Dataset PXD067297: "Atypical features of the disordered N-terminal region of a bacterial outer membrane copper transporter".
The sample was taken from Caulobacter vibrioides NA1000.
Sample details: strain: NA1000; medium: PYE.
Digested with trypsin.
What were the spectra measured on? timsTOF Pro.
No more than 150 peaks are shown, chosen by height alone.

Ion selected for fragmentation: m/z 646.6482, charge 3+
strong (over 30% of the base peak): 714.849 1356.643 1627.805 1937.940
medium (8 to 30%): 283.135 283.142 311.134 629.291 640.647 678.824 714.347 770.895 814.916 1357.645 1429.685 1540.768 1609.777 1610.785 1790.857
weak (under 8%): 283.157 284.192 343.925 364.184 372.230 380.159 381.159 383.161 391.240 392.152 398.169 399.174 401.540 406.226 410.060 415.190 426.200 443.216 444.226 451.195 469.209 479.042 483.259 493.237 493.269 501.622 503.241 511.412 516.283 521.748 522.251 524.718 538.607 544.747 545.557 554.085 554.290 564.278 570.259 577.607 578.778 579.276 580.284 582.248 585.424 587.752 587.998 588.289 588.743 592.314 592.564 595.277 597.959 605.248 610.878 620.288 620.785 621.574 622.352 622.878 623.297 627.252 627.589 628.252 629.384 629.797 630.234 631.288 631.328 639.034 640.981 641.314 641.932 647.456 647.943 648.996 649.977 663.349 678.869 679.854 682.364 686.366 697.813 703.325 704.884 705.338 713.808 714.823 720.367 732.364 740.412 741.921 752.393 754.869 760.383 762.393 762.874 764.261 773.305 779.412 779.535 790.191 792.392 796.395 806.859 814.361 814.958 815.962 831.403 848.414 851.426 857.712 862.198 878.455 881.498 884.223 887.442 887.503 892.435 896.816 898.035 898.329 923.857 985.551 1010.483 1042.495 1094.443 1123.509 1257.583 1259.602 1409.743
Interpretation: FYSIAVTNGHQQADTGTK
ID confidence: firm, 99%
Calculated monoisotopic mass: 1936.9279 Da
Precursor error: -2.6 ppm
Explained intensity: 62%
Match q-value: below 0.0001
Species: Caulobacter vibrioides
Specificity: one end was not made by the enzyme
Explained peaks: y16 (1627.805); y13 (1356.643); parent (1937.940); y14++ 13C (714.849); y13 13C (1357.645); y14++ (714.347); y15 (1540.768); y13++ (678.824); y17 (1790.857); y16-NH3 (1610.785); y12++ (629.291); a2 (283.142); b2 (311.134); y15++ (770.895); y16-H2O (1609.777); parent-H2O+++ (640.647); y12++ 13C (629.797); b3-H2O (380.159); b3 (398.169); y14-H2O++ (705.338); y11++ (578.778); y9++ (493.237); y12-H2O++ (620.288); b3-H2O 13C (381.159); b3 13C (399.174); b6-H2O (663.349); parent-H2O+++ 13C (640.981); y12 (1257.583); y4 (406.226); y11-NH3++ (570.259); y12-H2O++ 13C (620.785); y7-NH3 (703.325); y5-H2O (503.241); y10 (1042.495); internal YSI (364.184); b5-H2O (564.278); y10++ (521.748); y8 (848.414); b8-H2O (878.455)